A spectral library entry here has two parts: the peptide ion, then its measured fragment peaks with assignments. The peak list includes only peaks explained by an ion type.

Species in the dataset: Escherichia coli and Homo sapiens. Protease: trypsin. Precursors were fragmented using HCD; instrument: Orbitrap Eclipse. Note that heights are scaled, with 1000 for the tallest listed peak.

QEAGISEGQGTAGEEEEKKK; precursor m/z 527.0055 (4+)
(603.305,1000) y11(2+)
(129.102,637) y1-H2O
(695.846,520) y13(2+)
(524.270,507) y9(2+)
(594.299,429) y11-H2O(2+)
(499.251,363) b5
(976.493,341) y8
(488.752,340) y8(2+)
(147.112,339) y1
(186.087,316) int(GQ)
(201.123,316) int(IS)
(199.071,309) int(SE-H2O)
(173.128,289) int(IS-CO)
(217.082,280) int(SE)
(568.274,278) b6-H2O
(386.167,272) b4
(369.140,246) b4-NH3
(659.323,241) y12-NH3(2+) M+1
(658.824,236) y12-NH3(2+)
(129.066,233) int(AG)
(258.108,228) b2
(574.794,227) y10(2+)
(1047.531,221) y9
(275.208,198) y2
(130.086,190) y1-NH3
(687.331,188) y13-NH3(2+)
(790.432,186) y6
(481.241,185) b5-H2O
(586.285,163) b6
(187.071,153) int(EG)
(312.119,145) b3-NH3
(368.156,130) b4-H2O
(189.087,128) int(SE-CO)
(169.061,125) int(EG-H2O)
How sure: 0.99

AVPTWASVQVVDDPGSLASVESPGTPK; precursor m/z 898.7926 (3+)
(972.498,1000) y10
(244.165,890) y2
(901.461,721) y9
(715.359,505) y7
(129.102,466) y1-H2O
(499.287,395) y5
(586.320,354) y6
(1085.580,332) y11
(147.113,328) y1
(1039.553,325) b10
(814.429,247) y8
(327.202,230) y3-H2O
(171.113,227) b2
(1368.678,220) b13
(456.223,211) int(PTWA)
(654.846,193) y14-H2O(2+)
(663.850,185) y14(2+)
(1172.614,177) y12
How sure: 0.99

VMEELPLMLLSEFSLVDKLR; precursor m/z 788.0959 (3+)
(881.505,1000) y15(2+) M+1
(203.121,717) a2
(1193.654,602) y10
(120.081,552) Imm-F
(881.002,541) y15(2+)
(175.119,421) y1
(1307.738,368) y11 M+1
(342.184,332) int(PLM)
(1306.736,313) y11
(231.116,306) b2
(455.269,282) int(LPLM)
(390.132,251) int(MEE)
(360.159,250) b3
(978.580,205) y8 M+1
(416.299,189) y3
(1106.627,180) y9
(977.577,171) y8
(489.201,155) b4
(1419.818,155) y12
How sure: 0.99